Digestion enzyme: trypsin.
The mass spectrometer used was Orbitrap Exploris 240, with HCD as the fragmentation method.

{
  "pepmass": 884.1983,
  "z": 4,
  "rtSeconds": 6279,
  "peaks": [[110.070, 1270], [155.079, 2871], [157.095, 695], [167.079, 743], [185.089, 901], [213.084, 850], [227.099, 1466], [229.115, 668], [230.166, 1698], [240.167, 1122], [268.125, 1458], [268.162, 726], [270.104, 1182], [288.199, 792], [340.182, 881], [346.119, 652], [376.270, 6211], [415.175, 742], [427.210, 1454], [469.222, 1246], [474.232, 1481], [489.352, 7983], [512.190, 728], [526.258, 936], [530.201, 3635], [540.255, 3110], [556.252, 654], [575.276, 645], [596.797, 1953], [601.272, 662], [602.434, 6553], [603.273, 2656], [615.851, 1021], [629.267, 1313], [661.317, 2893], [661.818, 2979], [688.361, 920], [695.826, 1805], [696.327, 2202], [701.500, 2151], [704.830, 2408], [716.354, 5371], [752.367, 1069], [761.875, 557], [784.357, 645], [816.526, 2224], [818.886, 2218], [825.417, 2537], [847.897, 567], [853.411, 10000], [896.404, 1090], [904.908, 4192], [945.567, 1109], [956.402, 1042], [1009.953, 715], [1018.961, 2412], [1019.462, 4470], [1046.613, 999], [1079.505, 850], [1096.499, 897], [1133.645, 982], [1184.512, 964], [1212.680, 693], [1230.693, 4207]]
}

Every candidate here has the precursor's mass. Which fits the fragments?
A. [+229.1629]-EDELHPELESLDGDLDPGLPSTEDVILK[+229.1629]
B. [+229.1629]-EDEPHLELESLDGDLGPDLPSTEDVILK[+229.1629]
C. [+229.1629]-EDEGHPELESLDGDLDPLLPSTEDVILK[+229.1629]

The peptide is [+229.1629]-EDELHPELESLDGDLDPGLPSTEDVILK[+229.1629] (A).

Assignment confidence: 99%
Explained peaks: 376.270 is y1+, 489.352 is y2+, 602.434 is y3+, 701.500 is y4+, 816.526 is y5+, 945.567 is y6+, 1046.613 is y7+, 1133.645 is y8+, 1230.693 is y9+, 615.851 is y9++, 474.232 is b2+, 603.273 is b3+, 716.354 is b4+, 853.411 is b5+, 427.210 is b5++, 1079.505 is b7+, 540.255 is b7++, 596.797 is b8++, 661.317 is b9++, 704.830 is b10++, 818.886 is b12++, 904.908 is b14++, 1018.961 is b16++, 1212.680 is y9-H2O+, 695.826 is b10-H2O++, 752.367 is b11-H2O++, 1009.953 is b16-H2O++, 575.276 is a3+, 688.361 is a4+, 825.417 is a5+, 155.079 is PG internal, 157.095 is PS-CO internal, 167.079 is PS-H2O internal, 185.089 is PS internal, 213.084 is DP internal, 227.099 is PE internal, 229.115 is LD internal, 268.162 is PGL internal, 270.104 is DPG internal, 340.182 is PEL internal, 346.119 is TED internal, 415.175 is PSTE internal, 469.222 is PELE internal, 530.201 is PSTED internal, 556.252 is PELES internal, 629.267 is PSTEDV internal, 110.070 is immonium H, 230.166 is tag ion, 661.818 is b9++ iso1, 696.327 is b10-H2O++ iso1, 1019.462 is b16++ iso1